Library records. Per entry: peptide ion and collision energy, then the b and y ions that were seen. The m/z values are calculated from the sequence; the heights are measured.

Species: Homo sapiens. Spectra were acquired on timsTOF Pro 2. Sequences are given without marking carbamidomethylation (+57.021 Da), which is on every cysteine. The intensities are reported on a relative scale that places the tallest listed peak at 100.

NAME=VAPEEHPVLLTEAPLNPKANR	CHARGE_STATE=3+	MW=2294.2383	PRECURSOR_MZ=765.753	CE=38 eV
350.198[46.8] <y6^2>
455.267[55.0] <y8^2>
490.785[42.2] <y9^2>
526.251[46.8] <b5>
543.303[33.9] <b10^2>
585.347[59.6] <y5>
605.831[53.2] <y11^2>
658.348[43.1] <b12^2>
663.310[48.6] <b6>
693.867[19.3] <b13^2>
699.390[10.1] <y6>
718.915[33.0] <y13^2>
742.393[33.9] <b14^2>
760.362[48.6] <b7>
768.449[36.7] <y14^2>
812.474[37.6] <y7>
816.975[100.0] <y15^2>
855.957[19.3] <b16^2>
859.431[40.4] <b8>
885.505[96.3] <y16^2>
909.526[68.8] <y8>
950.026[21.1] <y17^2>
968.531[31.2] <b18^2>
972.515[49.5] <b9>
980.564[44.9] <y9>
1014.547[34.9] <y18^2>
1063.074[63.3] <y19^2>
1085.599[9.2] <b10>
1098.592[23.9] <y20^2>
1315.689[34.9] <b12>
1386.726[33.0] <b13>

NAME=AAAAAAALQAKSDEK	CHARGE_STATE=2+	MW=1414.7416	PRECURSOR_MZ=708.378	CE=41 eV
214.119[69.8] <b3>
285.156[81.2] <b4>
356.193[45.3] <b5>
478.214[58.5] <y4>
677.346[100.0] <y6>
739.410[37.7] <b9>
805.405[17.0] <y7>
918.489[22.6] <y8>
989.526[52.8] <y9>
1060.563[56.6] <y10>
1131.600[18.9] <y11>
1273.675[56.6] <y13>

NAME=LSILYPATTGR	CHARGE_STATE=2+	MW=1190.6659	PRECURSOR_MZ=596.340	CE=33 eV
314.207[54.2] <b3>
427.292[24.1] <b4>
434.236[60.3] <y4>
505.273[50.6] <y5>
590.355[49.4] <b5>
602.326[96.4] <y6>
765.389[100.0] <y7>
878.473[43.4] <y8>
991.557[51.8] <y9>
1078.589[44.6] <y10>

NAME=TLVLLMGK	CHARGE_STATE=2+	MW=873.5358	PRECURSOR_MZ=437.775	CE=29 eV
335.175[24.8] <y3>
427.292[19.8] <b4>
448.259[40.6] <y4>
540.376[26.7] <b5>
561.343[43.6] <y5>
660.411[100.0] <y6>
773.495[24.8] <y7>